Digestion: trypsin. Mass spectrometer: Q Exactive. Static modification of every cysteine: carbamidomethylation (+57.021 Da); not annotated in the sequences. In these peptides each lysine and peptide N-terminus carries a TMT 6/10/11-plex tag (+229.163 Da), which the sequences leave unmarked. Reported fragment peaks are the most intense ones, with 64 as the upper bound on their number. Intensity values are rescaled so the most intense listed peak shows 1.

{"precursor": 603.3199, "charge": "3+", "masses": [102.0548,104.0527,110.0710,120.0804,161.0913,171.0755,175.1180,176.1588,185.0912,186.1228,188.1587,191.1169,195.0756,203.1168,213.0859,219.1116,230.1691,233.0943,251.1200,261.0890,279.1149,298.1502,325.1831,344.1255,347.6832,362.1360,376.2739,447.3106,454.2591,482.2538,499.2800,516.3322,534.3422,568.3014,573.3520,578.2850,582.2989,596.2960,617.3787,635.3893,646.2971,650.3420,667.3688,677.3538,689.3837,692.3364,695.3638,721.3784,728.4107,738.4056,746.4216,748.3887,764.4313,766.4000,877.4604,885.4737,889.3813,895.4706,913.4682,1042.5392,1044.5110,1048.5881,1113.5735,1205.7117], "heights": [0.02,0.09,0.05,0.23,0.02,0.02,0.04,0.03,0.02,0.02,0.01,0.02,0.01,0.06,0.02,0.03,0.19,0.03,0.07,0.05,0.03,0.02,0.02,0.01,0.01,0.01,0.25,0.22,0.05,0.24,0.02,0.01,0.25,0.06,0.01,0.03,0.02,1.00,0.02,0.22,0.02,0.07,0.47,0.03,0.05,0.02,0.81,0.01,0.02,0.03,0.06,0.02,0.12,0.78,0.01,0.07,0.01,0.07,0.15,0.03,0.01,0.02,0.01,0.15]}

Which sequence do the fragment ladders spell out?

For precursor m/z 603.3199 and charge 3+: neutral mass 1806.938 Da.

y series, reading in from the C-terminus, initial value water plus a proton (19.018):
y1 376.2739: +357.2561 = K(+229.16)
y2 447.3106: +71.0367 = A
y3 534.3422: +87.0316 = S
y4 635.3893: +101.0471 = T
y5 764.4313: +129.0420 = E
y6 895.4706: +131.0393 = M
y7 1042.5392: +147.0686 = F
y8 1113.5735: +71.0343 = A
Delta (MH+ - last y): 694.37 = a gap (residues unknown)

The b series is read from the N-terminus and starts from a proton (1.007):
b2 482.2538: +481.2465 = possibly D + H, after taking off the terminal +229.16
b3 596.2960: +114.0422 = N
b4 695.3638: +99.0678 = V
b5 766.4000: +71.0362 = A
b6 913.4682: +147.0682 = F
b7 1044.5110: +131.0428 = M

Sequence with mass gaps: <gap 481.2465>NVAFMETSAK.

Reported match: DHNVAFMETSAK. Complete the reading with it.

[TMT6plex]-DH weighs 481.249, for the gap of 481.2465.
Peptide mass: 1806.934 Da (calculated).

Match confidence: 99%
Explained peaks:
- y1 +K, 376.2739
- y2 +A, 447.3106
- y3 +S, 534.3422
- y4 +T, 635.3893
- y5 +E, 764.4313
- y6 +M, 895.4706
- y7 +F, 1042.5392
- y8 +A, 1113.5735
- b2 +DH, 482.2538
- b3 +N, 596.2960
- b4 +V, 695.3638
- b5 +A, 766.4000
- b6 +F, 913.4682
- b7 +M, 1044.5110
- y3-H2O, 516.3322
- y4-H2O, 617.3787
- y5-H2O, 746.4216
- y6-H2O, 877.4604
- b3-H2O, 578.2850
- b4-H2O, 677.3538
- b5-H2O, 748.3887
- a2, 454.2591
- a3, 568.3014
- a4, 667.3688
- a5, 738.4056
- a6, 885.4737
- int AF-CO, 191.1169
- int AF, 219.1116
- int ME-CO, 233.0943
- int FM-CO, 251.1200
- int ME, 261.0890
- int FM, 279.1149
- int MET-H2O, 344.1255
- int MET, 362.1360
- E immonium, 102.0548
- M immonium, 104.0527
- H immonium, 110.0710
- F immonium, 120.0804
- intact tag, 230.1691